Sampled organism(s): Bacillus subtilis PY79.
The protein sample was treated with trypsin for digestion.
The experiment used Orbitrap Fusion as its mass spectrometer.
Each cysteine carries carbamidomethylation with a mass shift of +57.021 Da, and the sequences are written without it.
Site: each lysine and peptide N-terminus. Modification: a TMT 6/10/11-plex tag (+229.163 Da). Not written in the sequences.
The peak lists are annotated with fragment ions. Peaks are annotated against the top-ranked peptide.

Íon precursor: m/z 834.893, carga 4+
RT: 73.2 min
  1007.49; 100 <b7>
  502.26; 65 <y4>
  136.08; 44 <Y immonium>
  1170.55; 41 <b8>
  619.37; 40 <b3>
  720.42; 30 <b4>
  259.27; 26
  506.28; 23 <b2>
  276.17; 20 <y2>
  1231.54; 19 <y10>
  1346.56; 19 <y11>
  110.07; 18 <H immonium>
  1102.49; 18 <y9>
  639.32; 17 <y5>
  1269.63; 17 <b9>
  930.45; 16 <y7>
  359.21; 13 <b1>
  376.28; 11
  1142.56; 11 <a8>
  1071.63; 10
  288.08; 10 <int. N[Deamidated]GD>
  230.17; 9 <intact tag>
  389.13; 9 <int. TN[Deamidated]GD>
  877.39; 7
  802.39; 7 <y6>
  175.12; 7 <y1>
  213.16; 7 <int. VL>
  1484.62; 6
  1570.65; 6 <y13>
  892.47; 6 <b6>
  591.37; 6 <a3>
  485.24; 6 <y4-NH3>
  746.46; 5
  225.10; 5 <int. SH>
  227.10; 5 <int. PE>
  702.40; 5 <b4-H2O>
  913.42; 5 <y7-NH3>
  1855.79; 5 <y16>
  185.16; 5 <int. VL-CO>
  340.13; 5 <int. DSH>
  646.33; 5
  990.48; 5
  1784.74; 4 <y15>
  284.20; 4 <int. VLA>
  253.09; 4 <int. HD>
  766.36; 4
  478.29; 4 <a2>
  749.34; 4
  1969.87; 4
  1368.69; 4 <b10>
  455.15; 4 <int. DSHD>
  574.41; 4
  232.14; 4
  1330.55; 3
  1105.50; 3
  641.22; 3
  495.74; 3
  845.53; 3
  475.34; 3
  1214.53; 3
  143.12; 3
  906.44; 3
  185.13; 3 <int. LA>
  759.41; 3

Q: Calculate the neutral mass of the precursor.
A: The expression (m/z − 1.00728) × 4 evaluates to 3335.543 Da.

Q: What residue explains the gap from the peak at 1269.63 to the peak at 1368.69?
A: The spacing of 99.06 matches valine (V), whose residue mass is 99.07.

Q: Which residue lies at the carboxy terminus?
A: Arginine, R.

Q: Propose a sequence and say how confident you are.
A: EFITN[Deamidated]GDYVVLAVDSHDEGDQYHPETR - probable, 95%